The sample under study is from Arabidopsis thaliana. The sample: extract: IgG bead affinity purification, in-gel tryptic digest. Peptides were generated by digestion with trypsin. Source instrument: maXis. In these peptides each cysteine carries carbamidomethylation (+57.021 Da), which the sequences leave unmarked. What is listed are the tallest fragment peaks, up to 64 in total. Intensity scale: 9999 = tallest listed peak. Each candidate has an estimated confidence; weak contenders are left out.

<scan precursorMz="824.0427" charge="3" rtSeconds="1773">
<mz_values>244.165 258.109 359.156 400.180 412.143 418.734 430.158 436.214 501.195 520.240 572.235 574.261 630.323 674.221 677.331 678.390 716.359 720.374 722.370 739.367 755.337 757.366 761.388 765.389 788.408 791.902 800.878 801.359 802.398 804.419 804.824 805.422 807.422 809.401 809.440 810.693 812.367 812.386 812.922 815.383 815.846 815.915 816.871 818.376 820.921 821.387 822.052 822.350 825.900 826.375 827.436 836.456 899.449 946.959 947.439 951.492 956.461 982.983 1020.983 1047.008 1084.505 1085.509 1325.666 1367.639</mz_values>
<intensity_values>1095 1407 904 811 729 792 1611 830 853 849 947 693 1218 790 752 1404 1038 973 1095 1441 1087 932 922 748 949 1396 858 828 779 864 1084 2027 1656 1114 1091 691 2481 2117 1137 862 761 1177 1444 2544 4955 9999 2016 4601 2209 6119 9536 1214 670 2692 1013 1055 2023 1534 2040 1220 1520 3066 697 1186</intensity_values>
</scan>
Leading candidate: DGQEEDNTAASGGIM(+15.99)AAGTPVTHPK (90%)
PTMs: oxidation on M15 | Explained intensity: 17% | Backbone bonds with an ion: 8 of 24 | Order not fixed by the main ion series: D1-Q3, N7-A10, S11-A17, G18-T19, P20-H23, P24-K25
Ion assignments: 1085.509 y(22)++ | 818.376 precursor-NH3+++ | 1020.983 y(21)++ | 956.461 y(20)++ | 430.158 b(4) | 678.390 y(6) | 836.456 y(8) | 244.165 y(2) | 720.374 y(15)++ | 418.734 y(8)++ | 674.221 b(6) | 412.143 b(4)-H2O